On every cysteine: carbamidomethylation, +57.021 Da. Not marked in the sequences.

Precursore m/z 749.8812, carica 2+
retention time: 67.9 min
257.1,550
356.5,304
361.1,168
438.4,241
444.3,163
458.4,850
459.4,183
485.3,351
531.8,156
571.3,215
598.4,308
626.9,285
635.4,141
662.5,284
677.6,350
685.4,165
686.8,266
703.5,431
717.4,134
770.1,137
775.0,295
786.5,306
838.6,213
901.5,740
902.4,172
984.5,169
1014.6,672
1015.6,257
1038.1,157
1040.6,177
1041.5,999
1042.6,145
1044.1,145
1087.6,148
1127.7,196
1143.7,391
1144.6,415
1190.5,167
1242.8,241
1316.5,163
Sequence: DLQQSIAREPSAPS (0.30); else EEQRRAQMPPTR (0.20)
Precursor neutral mass: 1497.748 Da
Peak assignments, taking the likeliest candidate:
257.1,550 (n/a)
356.5,304 (n/a)
361.1,168 (y4)
438.4,241 (n/a)
444.3,163 (n/a)
458.4,850 (y5)
459.4,183 (y5 iso1)
485.3,351 (b4)
531.8,156 (n/a)
571.3,215 (n/a)
598.4,308 (n/a)
626.9,285 (y12-H2O^2+)
635.4,141 (n/a)
662.5,284 (n/a)
677.6,350 (n/a)
685.4,165 (b6)
686.8,266 (n/a)
703.5,431 (n/a)
717.4,134 (n/a)
770.1,137 (n/a)
775.0,295 (n/a)
786.5,306 (n/a)
838.6,213 (n/a)
901.5,740 (n/a)
902.4,172 (n/a)
984.5,169 (n/a)
1014.6,672 (y10)
1015.6,257 (y10 iso1)
1038.1,157 (n/a)
1040.6,177 (n/a)
1041.5,999 (b9)
1042.6,145 (b9 iso1)
1044.1,145 (n/a)
1087.6,148 (n/a)
1127.7,196 (n/a)
1143.7,391 (n/a)
1144.6,415 (n/a)
1190.5,167 (n/a)
1242.8,241 (n/a)
1316.5,163 (n/a)

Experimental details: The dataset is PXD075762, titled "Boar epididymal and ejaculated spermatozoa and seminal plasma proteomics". Material from Sus scrofa domesticus was analysed. Experimental condition: strain: Pietrain; material: ejaculated spermatozoa; health: mature fertile; fraction: gel band 19; extract: SDS extraction, SDS-PAGE in-gel tryptic digest. Enzyme used for proteolysis: trypsin. Note that the data were acquired on LTQ Orbitrap Velos with CID fragmentation. MS2 resolution: low (0.5 m/z tolerance).